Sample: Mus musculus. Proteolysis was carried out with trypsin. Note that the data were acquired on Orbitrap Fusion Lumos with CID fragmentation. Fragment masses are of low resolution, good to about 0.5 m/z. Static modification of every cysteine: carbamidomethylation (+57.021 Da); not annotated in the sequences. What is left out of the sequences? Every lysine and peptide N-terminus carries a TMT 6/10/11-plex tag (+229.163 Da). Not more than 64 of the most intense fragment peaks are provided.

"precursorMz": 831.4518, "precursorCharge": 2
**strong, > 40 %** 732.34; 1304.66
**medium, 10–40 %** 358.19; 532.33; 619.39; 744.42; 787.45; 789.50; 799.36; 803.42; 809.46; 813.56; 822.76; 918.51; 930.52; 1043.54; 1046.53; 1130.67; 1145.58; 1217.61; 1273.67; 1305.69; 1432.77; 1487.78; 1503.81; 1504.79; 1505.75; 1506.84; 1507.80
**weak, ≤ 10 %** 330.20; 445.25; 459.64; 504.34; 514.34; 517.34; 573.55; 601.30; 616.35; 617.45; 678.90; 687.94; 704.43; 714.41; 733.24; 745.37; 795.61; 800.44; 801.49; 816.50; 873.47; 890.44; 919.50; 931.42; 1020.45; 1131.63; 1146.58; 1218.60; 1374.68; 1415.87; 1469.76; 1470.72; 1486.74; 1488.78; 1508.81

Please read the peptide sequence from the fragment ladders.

With m/z 831.4518 and charge 2+, the precursor has a neutral mass of 1660.889 Da.

y ladder (C-terminus first), start = water + proton (19.018):
y ion 517.34: +498.32 = residues not identified by this step
y ion 616.35: +99.01 = V
y ion 744.42: +128.07 = Q
y ion 873.47: +129.05 = E
y ion 930.52: +57.05 = G
y ion 1043.54: +113.02 = L/I
y ion 1130.67: +87.13 = S
y ion 1217.61: +86.94 = S
y ion 1304.66: +87.05 = S
Between the last y ion and the whole peptide (MH+): 357.24 = Q with the terminal +229.16

b series, N-terminal end first, starting from the mass of a proton (1.007):
b1 358.19: +357.18 = Q with the terminal +229.16
b2 445.25: +87.06 = S
b3 532.33: +87.08 = S
b4 619.39: +87.06 = S
b5 732.34: +112.95 = L/I
b6 789.50: +57.16 = G
b7 918.51: +129.01 = E
b8 1046.53: +128.02 = Q
b9 1145.58: +99.05 = V
b10 1273.67: +128.09 = Q
b11 1374.68: +101.01 = T
b12 1487.78: +113.10 = L/I
MH+ less water exceeds the last b ion by 156.11, corresponding to R

The peptide comes out as QSSSLGEQVQTLR, calculated mass 1660.895 Da. The steps do not tell L from I, so the letters chosen there are not shown by the ladders.

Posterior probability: 99%
Peak annotations: {"a1": 330.20, "b1": 358.19, "b2": 445.25, "a3": 504.34, "b3-H2O": 514.34, "y4": 517.34, "b3": 532.33, "b4-H2O": 601.30, "y5": 616.35, "b4": 619.39, "a5": 704.43, "b5-H2O": 714.41, "b5": 732.34, "b5 13C": 733.24, "y6": 744.42, "y6 13C": 745.37, "b6": 789.50, "precursor-H2O^2": 822.76, "y7": 873.47, "a7": 890.44, "b7": 918.51, "b7 13C": 919.50, "y8": 930.52, "y8 13C": 931.42, "y9": 1043.54, "b8": 1046.53, "y10": 1130.67, "y10 13C": 1131.63, "b9": 1145.58, "b9 13C": 1146.58, "y11": 1217.61, "y11 13C": 1218.60, "b10": 1273.67, "y12": 1304.66, "y12 13C": 1305.69, "b11": 1374.68, "b12-H2O": 1469.76, "b12": 1487.78, "b12 13C": 1488.78}